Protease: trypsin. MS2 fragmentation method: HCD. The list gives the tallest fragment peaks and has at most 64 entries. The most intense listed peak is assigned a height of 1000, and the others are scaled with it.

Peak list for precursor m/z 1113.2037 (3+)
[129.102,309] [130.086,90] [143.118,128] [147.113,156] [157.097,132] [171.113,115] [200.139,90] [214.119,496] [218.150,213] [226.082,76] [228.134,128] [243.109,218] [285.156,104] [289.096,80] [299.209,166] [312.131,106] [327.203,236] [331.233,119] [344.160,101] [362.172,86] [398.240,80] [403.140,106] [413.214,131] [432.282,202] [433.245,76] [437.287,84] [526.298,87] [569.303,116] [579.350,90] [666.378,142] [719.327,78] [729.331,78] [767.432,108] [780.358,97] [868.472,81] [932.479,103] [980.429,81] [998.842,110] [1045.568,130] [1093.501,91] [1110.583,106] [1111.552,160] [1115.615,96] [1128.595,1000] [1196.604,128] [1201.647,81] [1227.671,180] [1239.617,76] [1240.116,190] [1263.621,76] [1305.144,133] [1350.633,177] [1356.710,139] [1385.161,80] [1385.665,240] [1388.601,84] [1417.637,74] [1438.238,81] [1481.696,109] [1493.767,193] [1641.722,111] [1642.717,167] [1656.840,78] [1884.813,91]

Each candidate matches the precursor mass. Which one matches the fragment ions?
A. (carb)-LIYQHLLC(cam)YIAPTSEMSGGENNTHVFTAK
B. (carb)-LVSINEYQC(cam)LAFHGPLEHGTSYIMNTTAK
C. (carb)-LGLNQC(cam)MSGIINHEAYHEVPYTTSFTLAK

Option: C; peptide: (carb)-LGLNQC(cam)MSGIINHEAYHEVPYTTSFTLAK. Compare the matched b and y ions: 4 for A, 5 for B and 22 for C.

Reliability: 99%
Marked peaks: {"y1": 147.113, "y2": 218.150, "y3": 331.233, "y4": 432.282, "y5": 579.350, "y6": 666.378, "y7": 767.432, "y8": 868.472, "y10": 1128.595, "y11": 1227.671, "y12": 1356.710, "y13": 1493.767, "y14": 1656.840, "y22++": 1239.617, "y23++": 1305.144, "y24++": 1385.161, "b1": 157.097, "b2": 214.119, "b3": 327.203, "b5": 569.303, "b6": 729.331, "b13": 1481.696, "y1-NH3": 130.086, "y2-H2O": 200.139, "y10-H2O": 1110.583, "y10-NH3": 1111.552, "a1": 129.102, "a3": 299.209, "internal GL-CO": 143.118, "internal GL": 171.113, "internal LN": 228.134, "internal NQ": 243.109, "internal GLN": 285.156, "internal QC(cam)": 289.096, "internal PYT-H2O": 344.160, "internal PYT": 362.172, "internal GIIN": 398.240, "internal NQC(cam)": 403.140, "internal GLNQ": 413.214, "internal FTLA": 433.245, "y22++ iso1": 1240.116, "y24++ iso1": 1385.665}